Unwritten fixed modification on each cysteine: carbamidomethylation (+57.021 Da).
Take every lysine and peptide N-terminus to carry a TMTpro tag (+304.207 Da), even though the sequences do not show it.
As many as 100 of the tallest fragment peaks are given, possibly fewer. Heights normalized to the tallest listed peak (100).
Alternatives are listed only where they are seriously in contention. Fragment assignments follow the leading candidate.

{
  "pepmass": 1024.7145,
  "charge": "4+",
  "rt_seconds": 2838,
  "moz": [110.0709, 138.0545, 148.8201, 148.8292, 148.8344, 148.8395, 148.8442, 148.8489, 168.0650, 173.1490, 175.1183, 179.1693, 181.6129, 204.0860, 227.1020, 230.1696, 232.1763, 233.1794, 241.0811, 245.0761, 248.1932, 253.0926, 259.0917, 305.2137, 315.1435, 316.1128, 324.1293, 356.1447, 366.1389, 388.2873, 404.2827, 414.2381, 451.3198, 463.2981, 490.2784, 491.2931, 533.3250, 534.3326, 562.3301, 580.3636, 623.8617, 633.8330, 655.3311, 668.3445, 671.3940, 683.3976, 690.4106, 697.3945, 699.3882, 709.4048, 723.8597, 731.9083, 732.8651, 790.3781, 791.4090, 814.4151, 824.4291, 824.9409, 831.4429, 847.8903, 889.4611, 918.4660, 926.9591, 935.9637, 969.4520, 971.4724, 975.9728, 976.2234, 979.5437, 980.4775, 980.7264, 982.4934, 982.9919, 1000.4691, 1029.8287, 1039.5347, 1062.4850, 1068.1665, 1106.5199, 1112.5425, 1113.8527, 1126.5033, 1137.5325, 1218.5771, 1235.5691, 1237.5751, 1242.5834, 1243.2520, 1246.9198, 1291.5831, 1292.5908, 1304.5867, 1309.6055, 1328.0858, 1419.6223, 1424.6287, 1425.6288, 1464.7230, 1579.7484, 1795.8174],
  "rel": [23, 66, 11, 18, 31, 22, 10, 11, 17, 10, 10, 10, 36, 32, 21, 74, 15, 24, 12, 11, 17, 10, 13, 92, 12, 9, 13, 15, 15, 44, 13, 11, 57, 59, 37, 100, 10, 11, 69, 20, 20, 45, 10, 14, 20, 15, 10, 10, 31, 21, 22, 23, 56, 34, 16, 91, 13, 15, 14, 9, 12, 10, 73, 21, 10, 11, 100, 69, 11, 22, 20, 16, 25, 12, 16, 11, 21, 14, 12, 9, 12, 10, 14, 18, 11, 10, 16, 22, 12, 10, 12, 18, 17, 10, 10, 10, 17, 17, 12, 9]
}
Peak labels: 451.3198 -> y1 +K; 580.3636 -> y2 +E; 709.4048 -> y3 +E; 979.5437 -> y5 +NR; 490.2784 -> y5 2+; 633.8330 -> y8 2+ +GTE; 491.2931 -> b1 +W; 562.3301 -> b2 +A; 699.3882 -> b3 +H; 814.4151 -> b4 +D; 623.8617 -> b5 2+ +K; 697.3945 -> b6 2+ +F; 668.3445 -> y9-H3PO4 2+; 1464.7230 -> y10-H3PO4; 732.8651 -> y10-H3PO4 2+; 1579.7484 -> y11-H3PO4; 790.3781 -> y11-H3PO4 2+; 847.8903 -> y12-H3PO4 2+; 1126.5033 -> y17-H3PO4 2+; 731.9083 -> b7-H3PO4 2+; 824.9409 -> b9-H3PO4 2+; 889.4611 -> b10-H3PO4 2+; 982.4934 -> b12-H3PO4 2+; 1218.5771 -> b16-H3PO4 2+; 463.2981 -> a1; 534.3326 -> a2; 671.3940 -> a3; 316.1128 -> int. GEE; 324.1293 -> int. AHD; 110.0709 -> immonium H; 305.2137 -> cleaved tag; 982.9919 -> b12-H3PO4 2+ 13C
Matches: {"WAHDKFS[+79.9663]GEEGEIEDDES[+79.9663]GTENREEK": "90%", "WAHDKFS[+79.9663]GEEGEIEDDESGT[+79.9663]ENREEK": "5%"}
These differ only in where the modification sits.
Elemental formula: C149[13C]21H260N38[15N]6O68P2
Mass error: +1.2 ppm
Backbone bonds with an ion: 11 of 25
Species: Homo sapiens
Residues whose order the peaks leave open: S7-S18, G19-E21, N22-R23

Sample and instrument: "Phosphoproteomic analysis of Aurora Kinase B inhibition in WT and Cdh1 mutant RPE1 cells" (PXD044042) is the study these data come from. The sample under study is from Homo sapiens. Recorded for this sample: strain: RPE1; material: cells; tmt mix: wild type and Cdh1 mutant, barasertib and untreated. Enzyme used for proteolysis: trypsin. The instrument in this experiment was Orbitrap Eclipse; ions were fragmented by HCD.